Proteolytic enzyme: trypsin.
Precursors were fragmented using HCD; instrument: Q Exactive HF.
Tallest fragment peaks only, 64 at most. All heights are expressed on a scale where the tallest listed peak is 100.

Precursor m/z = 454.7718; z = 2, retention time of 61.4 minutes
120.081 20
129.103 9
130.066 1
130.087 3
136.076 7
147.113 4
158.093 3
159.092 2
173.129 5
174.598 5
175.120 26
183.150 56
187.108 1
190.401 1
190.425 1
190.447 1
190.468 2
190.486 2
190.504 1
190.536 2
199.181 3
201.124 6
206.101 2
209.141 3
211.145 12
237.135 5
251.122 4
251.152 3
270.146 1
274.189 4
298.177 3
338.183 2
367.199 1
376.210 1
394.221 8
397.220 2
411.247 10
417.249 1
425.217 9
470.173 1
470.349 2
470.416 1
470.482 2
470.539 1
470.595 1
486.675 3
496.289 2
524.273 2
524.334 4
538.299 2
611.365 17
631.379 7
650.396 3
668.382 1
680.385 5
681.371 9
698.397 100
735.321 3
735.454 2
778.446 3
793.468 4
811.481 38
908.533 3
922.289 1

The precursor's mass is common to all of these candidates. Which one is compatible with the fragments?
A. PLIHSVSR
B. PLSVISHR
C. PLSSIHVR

Option C: PLSSIHVR.

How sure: 99%
Marked peaks:
175.120: y1
274.189: y2
411.247: y3
524.334: y4
611.365: y5
698.397: y6
811.481: y7
211.145: b2
298.177: b3
158.093: y1-17
394.221: y3-17
680.385: y6-18
681.371: y6-17
793.468: y7-18
367.199: b4-18
183.150: a2
908.533: prec
173.129: internal LS-28
201.124: internal LS
209.141: internal HV-28
237.135: internal HV
251.152: internal IH
338.183: internal SIH
425.217: internal SSIH